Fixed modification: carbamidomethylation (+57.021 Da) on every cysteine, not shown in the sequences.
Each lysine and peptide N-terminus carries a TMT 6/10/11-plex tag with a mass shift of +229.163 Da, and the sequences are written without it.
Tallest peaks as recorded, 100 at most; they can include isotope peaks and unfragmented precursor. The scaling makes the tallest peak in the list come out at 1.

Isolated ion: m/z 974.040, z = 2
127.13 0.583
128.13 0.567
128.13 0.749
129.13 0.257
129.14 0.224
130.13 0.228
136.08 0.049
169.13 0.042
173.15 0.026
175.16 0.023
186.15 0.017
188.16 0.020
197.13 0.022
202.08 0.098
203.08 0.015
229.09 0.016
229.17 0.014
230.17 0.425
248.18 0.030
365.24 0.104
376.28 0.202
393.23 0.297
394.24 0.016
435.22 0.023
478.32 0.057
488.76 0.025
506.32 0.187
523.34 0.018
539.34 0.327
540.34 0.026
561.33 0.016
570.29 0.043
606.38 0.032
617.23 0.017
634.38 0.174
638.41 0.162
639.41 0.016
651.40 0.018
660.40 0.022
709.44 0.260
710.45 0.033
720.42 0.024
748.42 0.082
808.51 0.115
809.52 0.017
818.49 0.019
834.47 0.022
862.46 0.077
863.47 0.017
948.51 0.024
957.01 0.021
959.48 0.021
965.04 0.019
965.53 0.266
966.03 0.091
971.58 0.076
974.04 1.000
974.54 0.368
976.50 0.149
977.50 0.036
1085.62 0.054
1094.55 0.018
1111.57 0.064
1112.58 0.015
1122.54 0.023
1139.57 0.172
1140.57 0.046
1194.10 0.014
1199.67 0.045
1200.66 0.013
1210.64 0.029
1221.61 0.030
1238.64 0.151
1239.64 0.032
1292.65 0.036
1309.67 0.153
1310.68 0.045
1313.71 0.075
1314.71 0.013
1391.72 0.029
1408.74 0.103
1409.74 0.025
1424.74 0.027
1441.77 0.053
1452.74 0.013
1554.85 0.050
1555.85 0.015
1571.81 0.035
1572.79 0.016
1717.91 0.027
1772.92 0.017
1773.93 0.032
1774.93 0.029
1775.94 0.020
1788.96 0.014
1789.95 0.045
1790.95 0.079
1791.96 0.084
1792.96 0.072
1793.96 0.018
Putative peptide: YLQNNNYVAVYK, almost certain, 99%
Mods: only the fixed ones | Calculated monoisotopic mass: 1946.0667 Da | Explained intensity: 89%
Fragment matches: 127.13 = reporter; 128.13 = reporter; 128.13 = reporter; 129.13 = reporter; 129.14 = reporter; 130.13 = reporter; 136.08 = imm(Y); 229.09 = int. NN; 230.17 = intact tag; 365.24 = a1; 376.28 = y1; 393.23 = b1; 394.24 = b1 M+1; 478.32 = a2; 506.32 = b2; 539.34 = y2; 540.34 = y2 M+1; 606.38 = a3; 634.38 = b3; 638.41 = y3; 639.41 = y3 M+1; 709.44 = y4; 710.45 = y4 M+1; 720.42 = a4; 748.42 = b4; 808.51 = y5; 809.52 = y5 M+1; 834.47 = a5; 862.46 = b5; 863.47 = b5 M+1; 948.51 = a6; 959.48 = b6-NH3; 965.04 = precursor-H2O++; 965.53 = precursor-NH3++; 966.03 = precursor-NH3++ M+1; 971.58 = y6; 974.04 = precursor++; 974.54 = precursor++ M+1; 976.50 = b6; 977.50 = b6 M+1; 1085.62 = y7; 1111.57 = a7; 1112.58 = a7 M+1; 1122.54 = b7-NH3; 1139.57 = b7; 1140.57 = b7 M+1; 1199.67 = y8; 1200.66 = y8 M+1; 1210.64 = a8; 1221.61 = b8-NH3; 1238.64 = b8; 1239.64 = b8 M+1; 1292.65 = b9-NH3; 1309.67 = b9; 1310.68 = b9 M+1; 1313.71 = y9; 1314.71 = y9 M+1; 1391.72 = b10-NH3; 1408.74 = b10; 1409.74 = b10 M+1; 1424.74 = y10-NH3; 1441.77 = y10; 1554.85 = y11; 1555.85 = y11 M+1; 1571.81 = b11

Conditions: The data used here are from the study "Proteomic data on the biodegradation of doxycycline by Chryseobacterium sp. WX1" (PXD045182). The origin of the sample is Chryseobacterium sp. P567. Sample details: strain: WX1; material: cells; time: 24 h; medium: doxycycline degradation medium. Cleaved with trypsin. Instrument = Orbitrap Exploris 480; fragmentation = HCD.